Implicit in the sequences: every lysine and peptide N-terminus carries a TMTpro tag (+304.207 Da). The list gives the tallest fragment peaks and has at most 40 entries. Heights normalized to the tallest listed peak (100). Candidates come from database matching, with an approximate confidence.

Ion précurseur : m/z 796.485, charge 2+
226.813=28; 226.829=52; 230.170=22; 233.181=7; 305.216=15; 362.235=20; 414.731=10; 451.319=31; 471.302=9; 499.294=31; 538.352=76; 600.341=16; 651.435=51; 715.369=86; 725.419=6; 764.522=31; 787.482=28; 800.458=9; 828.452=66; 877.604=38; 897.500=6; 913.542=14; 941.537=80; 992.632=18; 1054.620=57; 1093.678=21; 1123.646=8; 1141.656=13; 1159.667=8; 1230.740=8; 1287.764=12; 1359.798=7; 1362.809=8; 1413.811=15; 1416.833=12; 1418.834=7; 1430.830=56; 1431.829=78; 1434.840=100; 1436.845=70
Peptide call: GHTDLLISK, probability 99%
Theoretical neutral mass: 1590.9590 Da | Explained intensity: 60% | Source protein: Dihydrolipoyl dehydrogenase (pdhD, Q6MPR7) | Residues: 370-378 | Species: Bdellovibrio bacteriovorus | Neutral mass: 1590.955 Da
Interpreted peaks:
305.216: cleaved tag
362.235: b1
414.731: b5++
451.319: y1
471.302: a2
499.294: b2
538.352: y2
600.341: b3
651.435: y3
715.369: b4
764.522: y4
787.482: p-H2O++
800.458: a5
828.452: b5
877.604: y5
913.542: a6
941.537: b6
992.632: y6
1054.620: b7
1093.678: y7
1123.646: b8-H2O
1141.656: b8
1230.740: y8

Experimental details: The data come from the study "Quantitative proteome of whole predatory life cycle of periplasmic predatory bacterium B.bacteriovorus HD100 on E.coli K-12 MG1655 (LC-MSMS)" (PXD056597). Biological source: Bdellovibrio bacteriovorus HD100. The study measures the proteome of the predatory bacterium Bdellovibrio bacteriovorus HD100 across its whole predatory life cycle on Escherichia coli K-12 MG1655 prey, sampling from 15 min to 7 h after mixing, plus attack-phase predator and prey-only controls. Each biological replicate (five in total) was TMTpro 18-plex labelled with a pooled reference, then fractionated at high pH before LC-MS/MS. The sample: strain: HD100 and K-12 MG1655; material: cell pellet; genotype: wild type; medium: Ca/HEPES buffer. Peptides were generated by digestion with trypsin. MS used: Orbitrap Fusion Lumos.